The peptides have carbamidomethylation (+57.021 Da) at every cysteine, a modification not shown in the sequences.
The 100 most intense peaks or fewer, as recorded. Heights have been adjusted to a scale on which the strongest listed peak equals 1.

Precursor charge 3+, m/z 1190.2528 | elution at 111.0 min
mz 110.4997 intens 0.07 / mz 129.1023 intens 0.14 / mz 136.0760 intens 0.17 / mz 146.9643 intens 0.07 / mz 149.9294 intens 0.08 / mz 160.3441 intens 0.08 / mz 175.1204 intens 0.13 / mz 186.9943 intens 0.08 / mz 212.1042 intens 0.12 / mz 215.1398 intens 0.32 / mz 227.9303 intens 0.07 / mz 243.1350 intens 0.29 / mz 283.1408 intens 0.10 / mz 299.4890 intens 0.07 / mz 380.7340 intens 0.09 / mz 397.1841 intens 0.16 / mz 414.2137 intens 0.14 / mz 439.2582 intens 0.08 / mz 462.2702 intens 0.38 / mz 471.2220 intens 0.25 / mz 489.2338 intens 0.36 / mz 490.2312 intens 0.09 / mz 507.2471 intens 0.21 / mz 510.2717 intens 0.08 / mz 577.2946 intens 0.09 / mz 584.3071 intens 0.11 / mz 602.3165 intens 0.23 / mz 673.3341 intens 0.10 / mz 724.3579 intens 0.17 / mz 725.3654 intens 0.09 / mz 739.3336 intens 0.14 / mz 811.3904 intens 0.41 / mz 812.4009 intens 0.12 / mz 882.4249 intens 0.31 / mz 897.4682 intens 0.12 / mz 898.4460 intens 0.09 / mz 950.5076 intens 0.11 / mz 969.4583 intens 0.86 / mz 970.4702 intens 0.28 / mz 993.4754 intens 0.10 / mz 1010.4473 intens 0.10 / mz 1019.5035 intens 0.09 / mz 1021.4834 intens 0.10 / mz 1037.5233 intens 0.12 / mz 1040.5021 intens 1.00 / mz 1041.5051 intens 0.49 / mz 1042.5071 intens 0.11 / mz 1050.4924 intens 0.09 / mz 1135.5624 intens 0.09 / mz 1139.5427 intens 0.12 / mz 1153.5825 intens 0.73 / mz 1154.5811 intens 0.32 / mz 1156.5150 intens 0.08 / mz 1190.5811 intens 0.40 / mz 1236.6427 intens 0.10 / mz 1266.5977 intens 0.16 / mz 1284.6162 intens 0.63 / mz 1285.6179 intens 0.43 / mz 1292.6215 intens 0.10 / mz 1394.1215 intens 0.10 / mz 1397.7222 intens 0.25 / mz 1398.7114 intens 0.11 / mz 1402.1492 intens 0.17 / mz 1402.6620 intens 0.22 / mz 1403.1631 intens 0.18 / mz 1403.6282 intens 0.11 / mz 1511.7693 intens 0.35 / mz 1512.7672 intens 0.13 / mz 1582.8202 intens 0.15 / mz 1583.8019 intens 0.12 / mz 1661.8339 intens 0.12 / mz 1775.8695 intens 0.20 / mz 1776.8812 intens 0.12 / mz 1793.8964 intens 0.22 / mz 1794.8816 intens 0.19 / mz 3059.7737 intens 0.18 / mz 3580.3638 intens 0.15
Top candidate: EIYTIKW[Oxidation]SPTGPGTNNPNANLMLASASFDSTVR, secure, 99%
Modified residues: oxidation on W7; Chemical formula: C156H242N42O52S; Theoretical neutral mass: 3567.7304 Da; Share of listed intensity explained: 74%; Protein match: F-box-like/WD repeat-containing protein TBL1XR1 (Tbl1xr1, Q8BHJ5); Protein positions: 393-425; Protein's organism: Mus musculus; Residues whose order the peaks leave open: E1-I2, Y3-T4, I5-W7, P9-N15, P17-N18, S30-V32
Peaks accounted for: y1 (175.1204), y4 (462.2702), y5 (577.2946), y6 (724.3579), y7 (811.3904), y8 (882.4249), y9 (969.4583), y10 (1040.5021), y11 (1153.5825), y12 (1284.6162), y13 (1397.7222), y14 (1511.7693), y15 (1582.8202), y17 (1793.8964), y25++ (1266.5977), b2 (243.1350), b4 (507.2471), b7 (950.5076), b8 (1037.5233), b15 (1661.8339), b16 (1775.8695), y11-H2O (1135.5624), y27-H2O++ (1402.1492), b4-H2O (489.2338), b5-H2O (602.3165), b8-H2O (1019.5035), b8-H2O++ (510.2717), a2 (215.1398), int NP (212.1042), int PNA (283.1408), int NPNA (397.1841), Imm-Y (136.0760), y6 13C (725.3654), y7 13C (812.4009), y9 13C (970.4702), y10 13C (1041.5051), y10 13C2 (1042.5071), y11 13C (1154.5811), y12 13C (1285.6179), y27-H2O++ 13C (1402.6620), y27-H2O++ 13C2 (1403.1631), y14 13C (1512.7672), b16 13C (1776.8812)

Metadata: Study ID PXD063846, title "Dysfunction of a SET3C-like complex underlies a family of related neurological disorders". Sample organism: Mus musculus. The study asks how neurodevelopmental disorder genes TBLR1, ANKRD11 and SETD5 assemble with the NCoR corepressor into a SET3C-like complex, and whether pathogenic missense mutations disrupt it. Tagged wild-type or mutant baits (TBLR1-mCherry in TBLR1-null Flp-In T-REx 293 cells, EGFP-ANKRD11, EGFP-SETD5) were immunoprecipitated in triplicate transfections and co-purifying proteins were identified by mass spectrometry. Conditions of this sample: strain: Flp-In T-REx 293; material: cells; genotype: TBLR1 knockout; treatment: bait: wild-type TBLR1-mCherry. Cleaved with trypsin. Acquired with HCD fragmentation.